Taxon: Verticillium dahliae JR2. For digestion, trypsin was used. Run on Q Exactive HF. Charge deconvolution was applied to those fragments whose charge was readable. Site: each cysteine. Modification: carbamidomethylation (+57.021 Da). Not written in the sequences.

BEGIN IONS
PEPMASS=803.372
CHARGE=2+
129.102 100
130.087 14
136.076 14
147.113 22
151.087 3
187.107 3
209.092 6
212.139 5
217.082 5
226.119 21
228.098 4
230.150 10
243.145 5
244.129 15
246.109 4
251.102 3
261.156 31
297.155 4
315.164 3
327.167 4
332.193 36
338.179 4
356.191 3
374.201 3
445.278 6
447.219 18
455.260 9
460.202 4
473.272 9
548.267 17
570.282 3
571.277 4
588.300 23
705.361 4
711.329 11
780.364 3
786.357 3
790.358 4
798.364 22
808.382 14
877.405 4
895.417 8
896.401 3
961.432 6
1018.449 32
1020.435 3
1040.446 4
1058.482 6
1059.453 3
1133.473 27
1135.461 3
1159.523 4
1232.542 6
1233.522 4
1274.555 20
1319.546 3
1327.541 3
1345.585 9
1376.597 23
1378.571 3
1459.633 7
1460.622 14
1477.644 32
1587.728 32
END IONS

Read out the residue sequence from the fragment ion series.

The precursor at m/z 803.372, charge 2+, has a neutral mass of 1604.729 Da.

The y series goes from the C-terminus, and its starting value is water plus a proton (19.018):
y1 147.113: +128.095 = K
y2 261.156: +114.043 = N
y3 332.193: +71.037 = A
y4 447.219: +115.026 = D
y5 548.267: +101.048 = T
y6 711.329: +163.062 = Y
y7 798.364: +87.035 = S
y8 961.432: +163.068 = Y
y9 1018.449: +57.017 = G
y10 1133.473: +115.024 = D
y11 1232.542: +99.069 = V
y13 1376.597: +144.055 = a gap, perhaps G + S
y14 1477.644: +101.047 = T
Last y -> MH+ (whole peptide): 128.09 = K

b series, read from the N-terminus, beginning at a proton (1.007):
b2 230.150: +229.143 = a gap, perhaps K + T
b4 374.201: +144.051 = a gap, perhaps G + S
b5 473.272: +99.071 = V
b6 588.300: +115.028 = D
b8 808.382: +220.082 = a gap, perhaps G + Y
b9 895.417: +87.035 = S
b10 1058.482: +163.065 = Y
b11 1159.523: +101.041 = T
b12 1274.555: +115.032 = D
b13 1345.585: +71.030 = A
b14 1459.633: +114.048 = N
MH+ less water exceeds the last b ion by 128.09, corresponding to K

The steps fix KT[144.051 Da]VDGYSYTDANK, where a mass stands for residues that they leave open.

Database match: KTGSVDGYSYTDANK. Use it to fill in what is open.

144.051: GS, 144.053 by calculation
Its calculated mass is 1604.732 Da, and the precursor gives 1604.729.

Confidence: 99%
Explained peaks:
129.102 y1-H2O
332.193 y3
1018.449 y9
1477.644 y14
261.156 y2
1133.473 y10
588.300 b6
1376.597 y13
147.113 y1
798.364 y7
1274.555 b12
447.219 y4
548.267 y5
244.129 y2-NH3
1460.622 y14-NH3
136.076 imm(Y)
808.382 b8
130.087 y1-NH3
711.329 y6
230.150 b2
473.272 b5
1345.585 b13
455.260 b5-H2O
895.417 b9
1459.633 b14
1058.482 b10
445.278 a5
961.432 y8
1232.542 y11
212.139 b2-H2O
217.082 int. TD
243.145 y2-H2O
1159.523 b11
246.109 int. TGS
571.277 b6-NH3
877.405 b9-H2O
228.098 int. TGS-H2O
356.191 b4-H2O
315.164 y3-NH3
251.102 int. YS
374.201 b4
187.107 int. SV